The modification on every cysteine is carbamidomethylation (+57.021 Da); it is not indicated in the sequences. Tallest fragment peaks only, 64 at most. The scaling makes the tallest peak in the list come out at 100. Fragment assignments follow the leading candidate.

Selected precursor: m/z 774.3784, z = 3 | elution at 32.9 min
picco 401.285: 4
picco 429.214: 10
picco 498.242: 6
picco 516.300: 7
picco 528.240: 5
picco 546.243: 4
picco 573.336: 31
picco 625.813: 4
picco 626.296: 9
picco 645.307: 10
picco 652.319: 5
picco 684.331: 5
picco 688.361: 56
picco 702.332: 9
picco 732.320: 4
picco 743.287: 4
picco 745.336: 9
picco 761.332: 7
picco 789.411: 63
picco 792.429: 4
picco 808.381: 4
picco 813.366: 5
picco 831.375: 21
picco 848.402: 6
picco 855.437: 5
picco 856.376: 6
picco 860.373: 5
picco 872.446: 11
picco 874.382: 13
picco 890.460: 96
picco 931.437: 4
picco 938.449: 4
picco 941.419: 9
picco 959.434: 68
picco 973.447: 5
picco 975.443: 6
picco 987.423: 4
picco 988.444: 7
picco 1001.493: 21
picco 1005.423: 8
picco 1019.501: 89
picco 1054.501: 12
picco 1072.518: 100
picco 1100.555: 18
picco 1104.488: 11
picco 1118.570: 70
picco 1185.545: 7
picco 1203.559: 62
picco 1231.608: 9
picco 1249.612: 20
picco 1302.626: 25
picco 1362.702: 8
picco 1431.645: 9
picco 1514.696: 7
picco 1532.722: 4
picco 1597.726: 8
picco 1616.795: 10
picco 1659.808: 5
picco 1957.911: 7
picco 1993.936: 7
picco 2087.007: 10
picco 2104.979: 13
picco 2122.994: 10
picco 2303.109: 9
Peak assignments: 1072.518 b10; 890.460 y8; 1019.501 y9; 1118.570 y10; 959.434 b9; 789.411 y7; 1203.559 b11; 688.361 y6; 573.336 y5; 1302.626 b12; 831.375 b8; 1001.493 y9-H2O; 1249.612 y11; 1100.555 y10-H2O; 2104.979 y19-H2O; 1054.501 b10-H2O; 872.446 y8-H2O; 2122.994 y19; 645.307 b6; 702.332 b7; 941.419 b9-H2O; 1231.608 y11-H2O; 1362.702 y12; 1993.936 y18; 1185.545 b11-H2O; 1514.696 b14-H2O; 813.366 b8-H2O; 401.285 y3; 1532.722 b14; 931.437 a9
Ranking:
1. VVETSEGEQLMVETTDGDIIR - 99%
Molecular formula: C96H161N25O39S; Calculated monoisotopic mass: 2320.1104 Da; Mass error: +1.3 ppm; Intensity explained: 80%; Precursor neutral mass: 2320.113 Da

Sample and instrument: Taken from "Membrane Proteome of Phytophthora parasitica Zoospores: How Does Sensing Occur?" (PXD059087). Sample from Phytophthora nicotianae. The sample: material: zoospore cell body membrane fraction; time: zoospore stage; medium: V8 liquid medium, then 2% water agar for 7 days, zoospores released in water; extract: membrane-enriched (Mem-PER), SDS-PAGE gel band in-gel tryptic digest. Protein digestion was performed with trypsin. The measurements were made on timsTOF Pro.